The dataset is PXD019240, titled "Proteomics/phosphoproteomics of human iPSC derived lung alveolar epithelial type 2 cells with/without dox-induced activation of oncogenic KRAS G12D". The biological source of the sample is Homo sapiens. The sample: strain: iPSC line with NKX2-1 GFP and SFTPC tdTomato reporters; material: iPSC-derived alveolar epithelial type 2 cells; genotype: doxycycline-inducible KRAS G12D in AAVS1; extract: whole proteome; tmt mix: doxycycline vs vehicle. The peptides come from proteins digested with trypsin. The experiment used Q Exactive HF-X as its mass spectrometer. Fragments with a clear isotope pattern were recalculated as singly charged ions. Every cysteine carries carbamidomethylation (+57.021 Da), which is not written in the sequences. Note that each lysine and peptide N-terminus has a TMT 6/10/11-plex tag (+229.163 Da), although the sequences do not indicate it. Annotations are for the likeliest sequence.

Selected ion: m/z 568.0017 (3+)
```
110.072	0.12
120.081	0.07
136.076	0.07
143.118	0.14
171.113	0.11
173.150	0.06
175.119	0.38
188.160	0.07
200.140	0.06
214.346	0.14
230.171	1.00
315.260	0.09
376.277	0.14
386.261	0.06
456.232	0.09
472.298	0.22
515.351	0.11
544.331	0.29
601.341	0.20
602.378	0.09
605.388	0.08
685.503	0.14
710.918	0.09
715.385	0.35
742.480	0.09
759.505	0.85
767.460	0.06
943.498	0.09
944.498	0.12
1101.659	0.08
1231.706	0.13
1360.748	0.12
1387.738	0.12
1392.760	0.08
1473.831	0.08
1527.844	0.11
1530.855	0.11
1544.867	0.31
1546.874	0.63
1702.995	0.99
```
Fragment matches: y1 +R = 175.119 | y4 +NIK = 759.505 | y7 +NID = 1101.659 | b2 +LE = 472.298 | b3 +E = 601.341 | b4 +N = 715.385 | b6 +ID = 943.498 | y2-NH3 = 515.351 | y4-NH3 = 742.480 | a1 = 315.260 | tag ion = 230.171
Peptide candidates:
1) LEENIDNIKR (confidence 99%)
Formula: C68[13C]8H130N18[15N]2O23
Theoretical neutral mass: 1700.9827 Da
Precursor mass error: +0.3 ppm
Bonds covered: 5 of 9
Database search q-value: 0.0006
From protein: DNA repair protein RAD50 (RAD50, Q92878)
Location: 1060-1069
Precursor neutral mass: 1700.983 Da